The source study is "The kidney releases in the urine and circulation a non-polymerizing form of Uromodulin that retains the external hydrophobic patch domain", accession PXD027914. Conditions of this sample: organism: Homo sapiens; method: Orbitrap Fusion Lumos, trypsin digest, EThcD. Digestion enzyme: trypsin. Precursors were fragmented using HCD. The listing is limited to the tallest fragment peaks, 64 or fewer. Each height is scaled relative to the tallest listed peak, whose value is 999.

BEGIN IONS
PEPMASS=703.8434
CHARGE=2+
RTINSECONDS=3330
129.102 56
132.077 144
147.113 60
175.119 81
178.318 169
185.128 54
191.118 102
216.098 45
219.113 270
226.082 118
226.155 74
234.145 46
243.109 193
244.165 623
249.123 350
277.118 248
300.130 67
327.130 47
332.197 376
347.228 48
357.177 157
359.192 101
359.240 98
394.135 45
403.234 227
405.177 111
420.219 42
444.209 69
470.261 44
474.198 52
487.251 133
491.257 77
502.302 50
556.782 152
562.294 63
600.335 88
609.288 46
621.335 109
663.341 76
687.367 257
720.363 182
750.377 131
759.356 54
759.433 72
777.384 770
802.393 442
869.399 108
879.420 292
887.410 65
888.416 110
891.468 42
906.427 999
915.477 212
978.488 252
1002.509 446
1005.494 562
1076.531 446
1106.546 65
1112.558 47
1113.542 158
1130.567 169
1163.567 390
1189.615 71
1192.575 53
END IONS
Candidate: FEQSLDSIQDPK
Conf.: 0.99
Formula: C61H95N15O23; Calculated monoisotopic mass: 1405.6725 Da; Mass error: -0.2 ppm; Explained intensity: 35%; Bonds covered: 10 of 11; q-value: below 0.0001; Order not fixed by the main ion series: F1-E2
Peak assignments: 129.102: y1-18 | 147.113: y1 | 226.155: y2-18 | 244.165: y2 | 249.123: a2 | 277.118: b2 | 357.177: int(IQD) | 359.192: y3 | 405.177: b3 | 444.209: int(QSLD) | 474.198: b4-18 | 487.251: y4 | 556.782: y10-18^2 | 600.335: y5 | 687.367: y6 | 802.393: y7 | 915.477: y8 | 1002.509: y9 | 1112.558: y10-18 | 1113.542: y10-17 | 1130.567: y10
Likely interfering peptide: NQGQVEEFDAIR [z=2] - 175.119: y1 | 243.109: b2 | 300.130: b3 | 359.240: y3 | 621.335: y5 | 750.377: y6 | 879.420: y7 | 978.488: y8 | 1106.546: y9 | 1163.567: y10